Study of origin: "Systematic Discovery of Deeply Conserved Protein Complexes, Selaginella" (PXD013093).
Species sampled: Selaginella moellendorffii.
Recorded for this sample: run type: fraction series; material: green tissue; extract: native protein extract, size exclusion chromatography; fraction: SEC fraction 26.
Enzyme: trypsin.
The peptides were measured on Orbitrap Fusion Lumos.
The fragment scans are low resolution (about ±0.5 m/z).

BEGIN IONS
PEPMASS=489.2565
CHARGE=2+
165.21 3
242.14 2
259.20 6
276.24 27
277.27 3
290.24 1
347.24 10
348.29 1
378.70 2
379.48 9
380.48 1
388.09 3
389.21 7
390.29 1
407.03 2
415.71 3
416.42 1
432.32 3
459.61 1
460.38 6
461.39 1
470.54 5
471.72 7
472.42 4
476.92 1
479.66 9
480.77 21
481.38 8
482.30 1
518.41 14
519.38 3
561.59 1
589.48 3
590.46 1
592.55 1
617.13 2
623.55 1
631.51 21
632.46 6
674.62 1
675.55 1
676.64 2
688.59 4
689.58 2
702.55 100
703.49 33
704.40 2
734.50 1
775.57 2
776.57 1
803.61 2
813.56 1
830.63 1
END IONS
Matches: {"FQALEVDR": "99%"}
Mods: none; Formula: C43H68N12O14; Theoretical neutral mass: 976.4978 Da; Explained intensity: 70%; Backbone bonds with an ion: 5 of 7; Taxon: Selaginella moellendorffii; Observed mass: 976.498 Da; Residues the ladder does not order: F1-Q2, D7-R8
Ions assigned: 259.20: b2-NH3+, 276.24: b2+, 347.24: b3+, 389.21: y3+, 390.29: y3+ iso1, 432.32: a4+, 460.38: b4+, 461.39: b4+ iso1, 518.41: y4+, 519.38: y4+ iso1, 589.48: b5+, 590.46: b5+ iso1, 631.51: y5+, 632.46: y5+ iso1, 688.59: b6+, 689.58: b6+ iso1, 702.55: y6+, 703.49: y6+ iso1